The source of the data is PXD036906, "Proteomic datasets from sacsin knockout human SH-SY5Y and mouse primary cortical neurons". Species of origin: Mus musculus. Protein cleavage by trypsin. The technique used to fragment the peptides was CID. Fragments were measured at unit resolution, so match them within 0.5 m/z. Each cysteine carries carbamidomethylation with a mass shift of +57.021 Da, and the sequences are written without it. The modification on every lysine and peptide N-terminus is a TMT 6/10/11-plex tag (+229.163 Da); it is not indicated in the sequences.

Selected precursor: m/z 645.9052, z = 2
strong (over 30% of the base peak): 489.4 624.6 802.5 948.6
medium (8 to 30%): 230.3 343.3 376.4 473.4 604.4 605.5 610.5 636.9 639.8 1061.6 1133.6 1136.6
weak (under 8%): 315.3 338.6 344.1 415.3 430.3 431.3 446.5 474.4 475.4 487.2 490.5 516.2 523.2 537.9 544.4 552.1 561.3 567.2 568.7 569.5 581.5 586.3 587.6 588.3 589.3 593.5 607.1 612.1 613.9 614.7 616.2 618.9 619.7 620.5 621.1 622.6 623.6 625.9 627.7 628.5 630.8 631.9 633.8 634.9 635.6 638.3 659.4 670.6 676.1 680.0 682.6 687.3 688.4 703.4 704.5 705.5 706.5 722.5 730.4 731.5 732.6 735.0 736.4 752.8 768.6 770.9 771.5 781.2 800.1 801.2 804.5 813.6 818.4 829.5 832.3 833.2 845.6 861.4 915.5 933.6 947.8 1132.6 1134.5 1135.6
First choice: LSGTVDIK [almost certain, 99%]
Mods: only the fixed ones
Elemental formula: C52[13C]8H105N11[15N]2O17
Precursor mass error: -0.2 ppm
Intensity explained: 51%
Cleavages seen: 7 of 7
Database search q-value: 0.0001
Peak annotations:
b6: 802.5
y2: 489.4
y7: 948.6
prec-H2O++: 636.9
y1: 376.4
y3: 604.4
b1: 343.3
b4: 588.3
b7: 915.5
y6: 861.4
y2 M+1: 490.5
b5: 687.3
b2: 430.3
a1: 315.3
y4: 703.4
y5: 804.5
a5: 659.4
b3: 487.2
b4 M+1: 589.3
y4 M+1: 704.5
b2 M+1: 431.3
b5 M+1: 688.4